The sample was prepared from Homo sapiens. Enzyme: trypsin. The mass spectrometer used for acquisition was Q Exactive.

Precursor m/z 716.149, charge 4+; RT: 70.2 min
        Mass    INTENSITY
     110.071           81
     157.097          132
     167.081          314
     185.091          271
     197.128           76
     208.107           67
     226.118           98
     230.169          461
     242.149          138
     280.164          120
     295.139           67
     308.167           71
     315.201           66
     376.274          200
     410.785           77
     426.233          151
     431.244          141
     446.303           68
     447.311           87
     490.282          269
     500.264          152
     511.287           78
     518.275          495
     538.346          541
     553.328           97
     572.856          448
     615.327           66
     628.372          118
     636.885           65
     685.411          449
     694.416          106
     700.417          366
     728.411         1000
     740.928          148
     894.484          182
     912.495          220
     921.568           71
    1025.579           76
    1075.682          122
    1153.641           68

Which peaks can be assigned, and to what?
{"internal SP-CO": 157.097, "internal SP-H2O": 167.081, "internal SP": 185.091, "internal QP": 226.118, "intact tag": 230.169, "internal IQ": 242.149, "y1": 376.274, "y3++": 410.785, "internal PSIQ": 426.233, "b2": 431.244, "y4++": 446.303, "a3": 490.282, "b3-H2O": 500.264, "b3": 518.275, "y6++": 538.346, "y7-H3PO4++": 572.856, "b4": 615.327, "y8-H3PO4++": 636.885, "y9-H3PO4++": 685.411, "a5": 700.417, "b5": 728.411, "b7-H2O": 894.484, "b7": 912.495, "b8": 1025.579, "y6": 1075.682, "b9": 1153.641}

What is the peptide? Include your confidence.
(+229.16)-SNSPLPSIQLQPQS(+79.97)PSASK(+229.16)K(+229.16), probability 99%

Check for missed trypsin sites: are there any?
Missed sites: 1, after K19.

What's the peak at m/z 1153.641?
The ion at m/z 1153.641 is b9, corresponding to the first 9 residues (SNSPLPSIQ), charge 1+.